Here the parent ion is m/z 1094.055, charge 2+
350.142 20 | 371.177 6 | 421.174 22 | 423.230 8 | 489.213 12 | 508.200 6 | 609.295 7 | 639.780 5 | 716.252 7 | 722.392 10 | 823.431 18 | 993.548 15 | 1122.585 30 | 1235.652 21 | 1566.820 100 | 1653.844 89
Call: YDAAISPSFIEGLTLEGPIGH
Reliability: 0.99
Other possibilities: none found
Modified residues: none
Chemical formula: C100H151N23O32
Monoisotopic mass: 2186.0895 Da
Share of listed intensity explained: 90%
Cleavages seen: 11 of 20
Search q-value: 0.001
Cleavage: one end was not made by the enzyme
Stretches of unproven order: Y1-A3, P7-F9, G12-L13, E16-G17, P18-H21
Fragment matches: 350.142 -> b3 | 421.174 -> b4 | 423.230 -> y4 | 609.295 -> y6 | 722.392 -> y7 | 823.431 -> y8 | 993.548 -> y10 | 1122.585 -> y11 | 1235.652 -> y12 | 1566.820 -> y15 | 1653.844 -> y16

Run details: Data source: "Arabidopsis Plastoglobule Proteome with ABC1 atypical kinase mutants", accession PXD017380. The origin of the sample is Arabidopsis thaliana. Experimental condition: strain: Col-0; time: 2.5 weeks growth; medium: soil, 16 hour photoperiod. Proteins were proteolysed with trypsin. For these measurements the instrument was Q Exactive.